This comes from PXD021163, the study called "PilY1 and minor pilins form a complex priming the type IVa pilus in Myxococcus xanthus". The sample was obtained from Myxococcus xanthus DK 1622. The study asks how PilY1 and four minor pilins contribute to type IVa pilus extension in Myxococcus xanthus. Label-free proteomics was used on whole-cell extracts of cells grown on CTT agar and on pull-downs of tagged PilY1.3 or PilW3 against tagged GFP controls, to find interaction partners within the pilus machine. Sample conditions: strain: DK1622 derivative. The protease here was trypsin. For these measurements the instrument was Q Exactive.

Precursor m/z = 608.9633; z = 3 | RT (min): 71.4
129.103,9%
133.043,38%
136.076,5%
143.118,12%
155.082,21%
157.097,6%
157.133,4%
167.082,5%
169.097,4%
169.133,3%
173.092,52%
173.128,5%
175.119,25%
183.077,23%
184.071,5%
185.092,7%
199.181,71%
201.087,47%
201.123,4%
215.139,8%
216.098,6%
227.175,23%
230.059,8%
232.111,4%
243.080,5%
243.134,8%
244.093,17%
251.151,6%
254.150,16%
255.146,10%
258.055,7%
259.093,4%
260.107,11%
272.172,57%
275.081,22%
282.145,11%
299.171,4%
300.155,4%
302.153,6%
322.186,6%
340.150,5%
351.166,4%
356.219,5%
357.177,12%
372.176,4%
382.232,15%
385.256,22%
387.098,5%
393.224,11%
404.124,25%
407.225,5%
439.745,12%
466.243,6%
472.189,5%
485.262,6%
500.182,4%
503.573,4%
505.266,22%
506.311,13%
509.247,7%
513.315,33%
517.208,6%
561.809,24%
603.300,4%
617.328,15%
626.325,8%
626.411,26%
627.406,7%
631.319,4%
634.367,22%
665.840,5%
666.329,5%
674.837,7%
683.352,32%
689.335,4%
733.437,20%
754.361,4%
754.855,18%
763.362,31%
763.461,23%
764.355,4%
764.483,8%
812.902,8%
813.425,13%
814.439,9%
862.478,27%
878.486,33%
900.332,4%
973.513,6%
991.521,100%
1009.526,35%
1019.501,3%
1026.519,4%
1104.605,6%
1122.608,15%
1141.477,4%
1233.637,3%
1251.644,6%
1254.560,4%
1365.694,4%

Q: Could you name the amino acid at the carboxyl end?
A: The residue is arginine (R).

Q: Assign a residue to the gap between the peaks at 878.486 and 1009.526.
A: They sit 131.040 apart, and that matches methionine (M) (residue mass 131.040).

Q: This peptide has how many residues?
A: A total of 15 residues.

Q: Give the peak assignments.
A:
175.119  y1 +R
272.172  y2 +P
385.256  y3 +I
513.315  y4 +Q
763.461  y6 +HL
382.232  y6^2+
878.486  y7 +D
439.745  y7^2+
1009.526  y8 +M
505.266  y8^2+
1122.608  y9 +L
561.809  y9^2+
1251.644  y10 +E
626.325  y10^2+
1365.694  y11 +N
683.352  y11^2+
763.362  y12^2+ +C[Carbamidomethyl]
509.247  y12^3+
812.902  y13^2+ +V
201.087  b2 +EA
300.155  b3 +V
255.146  y2-17
991.521  y8-18
1104.605  y9-18
1233.637  y10-18
617.328  y10-18^2+
674.837  y11-17^2+
754.361  y12-18^2+
754.855  y12-17^2+
183.077  b2-18
282.145  b3-18
173.092  a2
215.139  int. EL-28
216.098  int. NE-28
232.111  int. VC[Carbamidomethyl]-28
243.134  int. EL
244.093  int. NE
251.151  int. HL
260.107  int. VC[Carbamidomethyl]
275.081  int. C[Carbamidomethyl]N
357.177  int. NEL
404.124  int. C[Carbamidomethyl]NE
517.208  int. C[Carbamidomethyl]NEL
133.043  Imm-C(cam)

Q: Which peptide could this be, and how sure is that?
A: EAVC[Carbamidomethyl]NELMDHLQIPR, probability 99%
Probably mixed in: LIEEVQLAFR, 2+, precursor 609.35. Ions: b2 227.175, y2 322.186, b3 356.219, y3 393.224, b4 485.262, y4 506.311, y5 634.367, y6 733.437, y7 862.478